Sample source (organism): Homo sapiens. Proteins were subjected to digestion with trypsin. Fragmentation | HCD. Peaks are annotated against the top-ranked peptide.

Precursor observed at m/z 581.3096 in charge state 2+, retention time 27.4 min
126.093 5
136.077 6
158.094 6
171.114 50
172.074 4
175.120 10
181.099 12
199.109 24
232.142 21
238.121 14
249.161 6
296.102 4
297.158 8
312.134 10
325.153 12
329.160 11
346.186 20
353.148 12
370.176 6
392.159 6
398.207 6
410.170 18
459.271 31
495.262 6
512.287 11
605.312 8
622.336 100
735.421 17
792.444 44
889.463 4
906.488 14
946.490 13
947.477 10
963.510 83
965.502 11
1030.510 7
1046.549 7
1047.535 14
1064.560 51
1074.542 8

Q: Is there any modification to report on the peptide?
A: No, nothing to report.

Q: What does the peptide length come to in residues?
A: It has 11 residues.

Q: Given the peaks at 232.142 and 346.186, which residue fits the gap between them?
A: Delta = 114.044; match: asparagine (N) (residue mass 114.043).

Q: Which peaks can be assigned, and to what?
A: y1+ (175.120), y2+ (232.142), y3+ (346.186), y4+ (459.271), y5+ (622.336), y6+ (735.421), y7+ (792.444), y8+ (906.488), y9+ (963.510), y10+ (1064.560), b2+ (199.109), b4+ (370.176), y1-NH3+ (158.094), y3-NH3+ (329.160), y5-NH3+ (605.312), y8-NH3+ (889.463), y9-NH3+ (946.490), y10-H2O+ (1046.549), y10-NH3+ (1047.535), b2-H2O+ (181.099), b3-H2O+ (238.121), b4-NH3+ (353.148), b5-NH3+ (410.170), a2+ (171.114), internal-GN (172.074), Y immonium (136.077)

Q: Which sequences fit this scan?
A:
1. PTGNGIYINGR (confidence 99%)

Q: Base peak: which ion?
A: m/z: 622.336 | Ion: y5+ | Description: the last 5 residues (YINGR), charge 1+

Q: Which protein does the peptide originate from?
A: Nectin-4 (NECTIN4, Q96NY8), residues 496 to 506.

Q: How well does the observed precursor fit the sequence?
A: With a calculated m/z of 581.3042, the error comes to +9.3 ppm.

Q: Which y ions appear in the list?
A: y1, y2, y3, y4, y5, y6, y7, y8, y9 and y10.